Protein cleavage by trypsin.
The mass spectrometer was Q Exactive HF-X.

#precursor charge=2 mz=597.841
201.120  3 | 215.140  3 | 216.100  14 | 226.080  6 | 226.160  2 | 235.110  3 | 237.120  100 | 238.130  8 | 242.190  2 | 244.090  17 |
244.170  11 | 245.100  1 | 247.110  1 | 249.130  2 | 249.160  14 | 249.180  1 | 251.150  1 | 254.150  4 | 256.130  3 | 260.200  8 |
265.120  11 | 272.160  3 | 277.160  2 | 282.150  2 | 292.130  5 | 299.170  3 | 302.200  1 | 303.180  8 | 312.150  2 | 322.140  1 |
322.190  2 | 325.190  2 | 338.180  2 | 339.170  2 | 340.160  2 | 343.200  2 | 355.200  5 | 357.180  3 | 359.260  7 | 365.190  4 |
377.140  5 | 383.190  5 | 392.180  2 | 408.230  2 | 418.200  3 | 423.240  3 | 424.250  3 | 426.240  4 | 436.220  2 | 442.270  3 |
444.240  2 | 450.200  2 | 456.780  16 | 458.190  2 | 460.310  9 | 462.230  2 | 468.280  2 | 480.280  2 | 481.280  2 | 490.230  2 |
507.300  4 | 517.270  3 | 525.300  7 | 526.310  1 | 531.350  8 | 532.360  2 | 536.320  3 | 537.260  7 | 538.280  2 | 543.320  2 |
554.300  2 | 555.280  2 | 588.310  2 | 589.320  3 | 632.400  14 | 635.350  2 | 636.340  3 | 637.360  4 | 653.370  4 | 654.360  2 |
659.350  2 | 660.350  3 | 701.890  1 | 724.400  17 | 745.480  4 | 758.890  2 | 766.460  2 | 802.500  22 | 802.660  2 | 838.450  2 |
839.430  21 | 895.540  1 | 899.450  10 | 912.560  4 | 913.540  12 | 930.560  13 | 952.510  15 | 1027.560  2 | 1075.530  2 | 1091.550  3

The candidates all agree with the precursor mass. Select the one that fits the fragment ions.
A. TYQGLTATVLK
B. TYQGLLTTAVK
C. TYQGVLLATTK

A fits best. Totals of matched b and y ions: 10 for A, 6 for B and 5 for C.

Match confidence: 0.99
Fragment ions: a2 (237.120), y8 (802.500), y9-H2O++ (456.780), y6 (632.400), y9 (930.560), y9-NH3 (913.540), b2 (265.120), y4 (460.310), y2 (260.200), y5 (531.350), y3 (359.260), int YQ (292.130), int GLT-H2O (254.150), y9-H2O (912.560), y7 (745.480), int LT (215.140), int QGL (299.170), precursor-NH3++ (589.320), int GLT (272.160), b4 (450.200), int GLTA (343.200), b2-H2O (247.110)